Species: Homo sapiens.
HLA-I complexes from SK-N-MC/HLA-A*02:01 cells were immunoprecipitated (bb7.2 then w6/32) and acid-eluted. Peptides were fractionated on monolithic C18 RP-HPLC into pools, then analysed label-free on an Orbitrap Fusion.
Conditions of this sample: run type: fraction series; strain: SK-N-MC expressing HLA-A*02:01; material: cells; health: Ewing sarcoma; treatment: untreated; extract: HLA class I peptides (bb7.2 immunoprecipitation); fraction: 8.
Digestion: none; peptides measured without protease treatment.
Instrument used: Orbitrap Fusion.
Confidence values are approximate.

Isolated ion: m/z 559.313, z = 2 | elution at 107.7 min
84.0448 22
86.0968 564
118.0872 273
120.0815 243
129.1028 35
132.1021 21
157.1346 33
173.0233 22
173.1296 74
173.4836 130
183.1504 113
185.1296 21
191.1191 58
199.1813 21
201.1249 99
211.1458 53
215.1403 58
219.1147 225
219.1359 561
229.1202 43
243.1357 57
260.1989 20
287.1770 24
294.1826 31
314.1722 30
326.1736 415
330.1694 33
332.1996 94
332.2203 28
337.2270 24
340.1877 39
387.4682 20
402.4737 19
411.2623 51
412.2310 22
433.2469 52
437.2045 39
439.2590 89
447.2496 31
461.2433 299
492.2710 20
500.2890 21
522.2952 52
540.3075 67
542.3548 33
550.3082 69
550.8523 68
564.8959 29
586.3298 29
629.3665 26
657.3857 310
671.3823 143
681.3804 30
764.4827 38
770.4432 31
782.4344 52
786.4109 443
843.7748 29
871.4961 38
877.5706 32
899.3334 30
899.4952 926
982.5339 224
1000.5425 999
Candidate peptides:
1. FALEPIDITV (0.99)
Mods: none
Chemical formula: C53H84N10O16
Monoisotopic mass: 1116.6067 Da
Share of listed intensity explained: 86%
Species: Homo sapiens
Precursor neutral mass: 1116.611 Da
Residues the ladder does not order: F1-A2, P5-I6
Annotation:
84.0448 22 Imm-E-18
86.0968 564 Imm-L/I
118.0872 273 y_1
120.0815 243 Imm-F
129.1028 35 n/a
132.1021 21 n/a
157.1346 33 int(AL-28)
173.0233 22 n/a
173.1296 74 n/a
173.4836 130 n/a
183.1504 113 int(PI-28)
185.1296 21 int(AL)
191.1191 58 a_2
199.1813 21 n/a
201.1249 99 y_2-18
211.1458 53 int(PI)
215.1403 58 int(IT)
219.1147 225 b_2
219.1359 561 y_2
229.1202 43 int(ID)
243.1357 57 int(LE)
260.1989 20 n/a
287.1770 24 n/a
294.1826 31 n/a
314.1722 30 int(ALE)
326.1736 415 int(PID)
330.1694 33 int(DIT)
332.1996 94 b_3
332.2203 28 y_3
337.2270 24 n/a
340.1877 39 int(LEP)
387.4682 20 n/a
402.4737 19 n/a
411.2623 51 n/a
412.2310 22 n/a
433.2469 52 a_4
437.2045 39 n/a
439.2590 89 int(PIDI)
447.2496 31 y_4
461.2433 299 b_4
492.2710 20 n/a
500.2890 21 n/a
522.2952 52 n/a
540.3075 67 int(PIDIT)
542.3548 33 n/a
550.3082 69 precursor-18^2+
550.8523 68 n/a
564.8959 29 n/a
586.3298 29 n/a
629.3665 26 n/a
657.3857 310 y_6
671.3823 143 b_6
681.3804 30 n/a
764.4827 38 n/a
770.4432 31 n/a
782.4344 52 n/a
786.4109 443 b_7
843.7748 29 n/a
871.4961 38 a_8
877.5706 32 n/a
899.3334 30 n/a
899.4952 926 b_8
982.5339 224 b_9-18
1000.5425 999 b_9